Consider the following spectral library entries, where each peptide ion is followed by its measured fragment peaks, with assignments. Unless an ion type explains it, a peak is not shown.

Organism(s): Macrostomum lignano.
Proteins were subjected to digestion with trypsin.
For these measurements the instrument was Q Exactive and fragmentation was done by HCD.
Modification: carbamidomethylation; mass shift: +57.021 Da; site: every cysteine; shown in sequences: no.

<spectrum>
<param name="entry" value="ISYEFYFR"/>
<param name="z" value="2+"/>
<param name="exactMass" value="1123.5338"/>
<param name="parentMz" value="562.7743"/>
<ms2>
<p mz="120.081" intensity="20" ann="F immonium"/>
<p mz="136.076" intensity="100" ann="Y immonium"/>
<p mz="173.128" intensity="39" ann="a2"/>
<p mz="175.119" intensity="28" ann="y1"/>
<p mz="201.123" intensity="22" ann="b2"/>
<p mz="223.107" intensity="24" ann="internal-SY-28"/>
<p mz="251.102" intensity="10" ann="internal-SY"/>
<p mz="265.118" intensity="16" ann="internal-YE-28"/>
<p mz="293.113" intensity="15" ann="internal-YE"/>
<p mz="305.160" intensity="12" ann="y2-17"/>
<p mz="322.187" intensity="8" ann="y2"/>
<p mz="380.144" intensity="10" ann="internal-SYE"/>
<p mz="440.181" intensity="8" ann="internal-YEF"/>
<p mz="468.224" intensity="8" ann="y3-17"/>
<p mz="485.250" intensity="14" ann="y3"/>
<p mz="632.318" intensity="46" ann="y4"/>
<p mz="743.351" intensity="7" ann="y5-18"/>
<p mz="761.361" intensity="33" ann="y5"/>
<p mz="924.423" intensity="39" ann="y6"/>
<p mz="1011.456" intensity="63" ann="y7"/>
</ms2>
</spectrum>
Confidence: 99%